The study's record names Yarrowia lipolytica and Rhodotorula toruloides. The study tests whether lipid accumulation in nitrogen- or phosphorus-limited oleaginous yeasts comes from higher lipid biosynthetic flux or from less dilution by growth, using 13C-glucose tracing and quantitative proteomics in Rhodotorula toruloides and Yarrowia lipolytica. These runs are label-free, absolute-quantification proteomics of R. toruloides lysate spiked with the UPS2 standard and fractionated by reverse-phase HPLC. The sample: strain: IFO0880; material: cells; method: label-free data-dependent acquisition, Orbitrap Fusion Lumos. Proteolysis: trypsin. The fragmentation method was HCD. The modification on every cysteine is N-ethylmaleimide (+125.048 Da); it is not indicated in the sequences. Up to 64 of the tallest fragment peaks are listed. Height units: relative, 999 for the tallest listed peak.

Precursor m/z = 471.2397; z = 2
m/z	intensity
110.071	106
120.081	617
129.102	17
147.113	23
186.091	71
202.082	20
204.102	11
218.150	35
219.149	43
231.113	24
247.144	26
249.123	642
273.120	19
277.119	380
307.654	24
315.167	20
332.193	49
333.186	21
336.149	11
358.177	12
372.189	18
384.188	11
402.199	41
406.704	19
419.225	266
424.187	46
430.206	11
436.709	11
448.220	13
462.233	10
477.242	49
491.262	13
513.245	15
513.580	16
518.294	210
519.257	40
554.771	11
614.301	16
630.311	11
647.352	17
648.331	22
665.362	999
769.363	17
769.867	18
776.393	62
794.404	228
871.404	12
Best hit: FEFVSNAK (prob. 99%)
Monoisotopic mass: 940.4654 Da
Intensity explained: 88%
Bonds covered: 7 of 7
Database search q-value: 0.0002
Precursor neutral mass: 940.465 Da
Peaks accounted for: Imm-F (120.081), y1-H2O (129.102), y1 (147.113), int(SN) (202.082), y2 (218.150), int(FV-CO) (219.149), int(FV) (247.144), a2 (249.123), int(SNA) (273.120), b2 (277.119), y3-NH3 (315.167), y3 (332.193), y6++ (333.186), int(VSNA) (372.189), y4-NH3 (402.199), y4 (419.225), b3 (424.187), int(FVSN) (448.220), precursor-H2O++ (462.233), y5 (518.294), y6-H2O (647.352), y6-NH3 (648.331), y6 (665.362), y7-H2O (776.393), y7 (794.404)